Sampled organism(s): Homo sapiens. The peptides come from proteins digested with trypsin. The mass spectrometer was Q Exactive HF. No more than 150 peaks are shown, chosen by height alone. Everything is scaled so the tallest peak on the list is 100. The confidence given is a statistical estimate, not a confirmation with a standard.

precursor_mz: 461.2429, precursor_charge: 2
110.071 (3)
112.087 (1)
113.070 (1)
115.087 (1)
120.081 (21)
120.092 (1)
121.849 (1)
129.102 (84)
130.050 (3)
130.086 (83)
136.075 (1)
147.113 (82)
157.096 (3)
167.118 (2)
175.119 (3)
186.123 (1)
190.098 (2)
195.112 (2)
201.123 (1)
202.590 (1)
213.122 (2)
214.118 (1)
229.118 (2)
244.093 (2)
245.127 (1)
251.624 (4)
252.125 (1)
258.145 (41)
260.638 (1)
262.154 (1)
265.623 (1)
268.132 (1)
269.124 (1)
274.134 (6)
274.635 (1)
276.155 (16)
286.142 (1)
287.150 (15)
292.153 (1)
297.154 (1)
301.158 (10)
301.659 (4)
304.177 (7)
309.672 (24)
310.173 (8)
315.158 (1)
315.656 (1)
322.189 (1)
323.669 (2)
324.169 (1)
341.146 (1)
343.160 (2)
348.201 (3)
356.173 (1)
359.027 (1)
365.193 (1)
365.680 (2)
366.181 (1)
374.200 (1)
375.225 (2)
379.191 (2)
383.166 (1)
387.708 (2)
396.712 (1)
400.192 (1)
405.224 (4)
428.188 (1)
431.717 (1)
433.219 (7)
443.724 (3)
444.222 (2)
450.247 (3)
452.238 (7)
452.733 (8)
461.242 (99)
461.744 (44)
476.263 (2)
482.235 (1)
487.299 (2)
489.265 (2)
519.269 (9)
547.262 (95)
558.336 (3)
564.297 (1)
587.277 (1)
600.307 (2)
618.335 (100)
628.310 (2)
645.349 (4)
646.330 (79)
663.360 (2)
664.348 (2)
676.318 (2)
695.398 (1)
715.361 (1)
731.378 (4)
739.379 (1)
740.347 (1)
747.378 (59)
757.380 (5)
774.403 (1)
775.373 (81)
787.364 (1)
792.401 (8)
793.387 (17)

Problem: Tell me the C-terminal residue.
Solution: Lysine (K).

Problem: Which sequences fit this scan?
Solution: FRENVEK
Assignment confidence: 99%
Not ruled out: none

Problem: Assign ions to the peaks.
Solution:
| m/z | ion |
|---|---|
| 112.087 | R-NH3 immonium |
| 120.081 | F immonium |
| 129.102 | y1-H2O |
| 130.086 | y1-NH3 |
| 147.113 | y1 |
| 186.123 | int(NV-CO) |
| 201.123 | int(VE-CO) |
| 214.118 | int(NV) |
| 229.118 | int(VE) |
| 244.093 | int(EN) |
| 258.145 | y2-H2O |
| 265.623 | b4-NH3^2 |
| 274.134 | b4^2 |
| 274.635 | b4^2 isotope |
| 276.155 | y2 |
| 287.150 | b2-NH3 |
| 304.177 | b2 |
| 315.158 | b5-NH3^2 |
| 315.656 | b5-NH3^2 isotope |
| 323.669 | b5^2 |
| 324.169 | b5^2 isotope |
| 343.160 | int(ENV) |
| 375.225 | y3 |
| 387.708 | y6^2 |
| 400.192 | int(REN) |
| 405.224 | a3 |
| 433.219 | b3 |
| 452.238 | p-H2O^2 |
| 452.733 | p-NH3^2 |
| 461.242 | p^2 |
| 461.744 | p^2 isotope |
| 489.265 | y4 |
| 519.269 | a4 |
| 547.262 | b4 |
| 618.335 | a5 |
| 646.330 | b5 |
| 747.378 | a6 |
| 757.380 | y6-NH3 |
| 774.403 | y6 |
| 775.373 | b6 |
Probably co-isolated: LNHANVVR [z=2] - y1 175.119, b3 365.193, y4 487.299, y5 558.336, y6 695.398